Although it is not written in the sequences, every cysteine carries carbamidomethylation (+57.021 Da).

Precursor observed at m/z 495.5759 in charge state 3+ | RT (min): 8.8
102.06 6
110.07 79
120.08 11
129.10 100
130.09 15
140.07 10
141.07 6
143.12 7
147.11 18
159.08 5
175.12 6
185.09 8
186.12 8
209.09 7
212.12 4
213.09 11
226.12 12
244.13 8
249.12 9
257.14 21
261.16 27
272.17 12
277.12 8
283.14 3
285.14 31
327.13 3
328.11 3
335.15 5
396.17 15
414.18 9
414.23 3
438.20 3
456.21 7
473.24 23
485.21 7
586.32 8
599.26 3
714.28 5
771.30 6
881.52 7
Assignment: HFEANN[Deamidated]GKLPDNK, 98%
Modifications: deamidation on N6
Chemical formula: C64H97N19O22
Theoretical neutral mass: 1483.7056 Da
Intensity explained: 83%
Bonds covered: 10 of 12
Protein match: Leucine--tRNA ligase, cytoplasmic (LARS1, Q9P2J5)
Protein positions: 958-970
Species: Homo sapiens
Fragment matches: 129.10: y1-H2O | 110.07: imm H | 285.14: b2 | 261.16: y2 | 473.24: y4 | 257.14: a2 | 147.11: y1 | 130.09: y1-NH3 | 396.17: b3-H2O | 213.09: PD internal | 120.08: imm F | 249.12: FE-CO internal | 414.18: b3 | 244.13: y2-NH3 | 185.09: PD-CO internal | 277.12: FE internal | 186.12: GK internal | 586.32: y5 | 456.21: y4-NH3 | 485.21: b4 | 102.06: imm E | 771.30: b7 | 714.28: b6 | 327.13: PDN internal | 599.26: b5

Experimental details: The sample is from Homo sapiens. Sample details: strain: SW480; material: cells; health: colon carcinoma; treatment: KP1339; extract: cytoplasmic fraction; method: Q Exactive shotgun proteomics. Proteolytic enzyme: trypsin. For these spectra the fragmentation method was HCD.